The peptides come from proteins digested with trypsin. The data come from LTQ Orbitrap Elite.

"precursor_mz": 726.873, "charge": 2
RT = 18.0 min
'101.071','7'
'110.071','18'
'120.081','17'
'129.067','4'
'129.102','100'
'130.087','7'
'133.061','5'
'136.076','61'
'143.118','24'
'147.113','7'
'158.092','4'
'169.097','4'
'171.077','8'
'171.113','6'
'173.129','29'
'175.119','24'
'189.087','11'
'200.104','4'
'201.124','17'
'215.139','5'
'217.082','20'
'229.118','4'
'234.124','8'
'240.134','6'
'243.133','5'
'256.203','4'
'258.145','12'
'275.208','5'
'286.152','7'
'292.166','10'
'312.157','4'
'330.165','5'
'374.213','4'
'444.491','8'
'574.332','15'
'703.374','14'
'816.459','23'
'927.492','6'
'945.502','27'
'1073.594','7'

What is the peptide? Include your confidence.
TDYKELESLAQR
ID confidence: almost certain
Other contenders: none

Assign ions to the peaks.
Imm-Q at 101.071, Imm-Y at 136.076, y1-NH3 at 158.092, y1 at 175.119, a2 at 189.087, b2 at 217.082, y2-NH3 at 286.152, internal LES-H2O at 312.157, internal LES at 330.165, y3 at 374.213, y5 at 574.332, y6 at 703.374, y7 at 816.459, y8-H2O at 927.492, y8 at 945.502, y9 at 1073.594

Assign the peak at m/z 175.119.
m/z 175.119 is labelled y1, which refers to the last residue (R), charge 1+.

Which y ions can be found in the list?
y1, y3, y5, y6, y7, y8 and y9.

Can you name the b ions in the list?
b2.

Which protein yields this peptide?
Probable glycerol kinase (CLF_109226, H2KSG0, Clonorchis sinensis), residues 338 to 349; it is shared, with other genes numbering 1.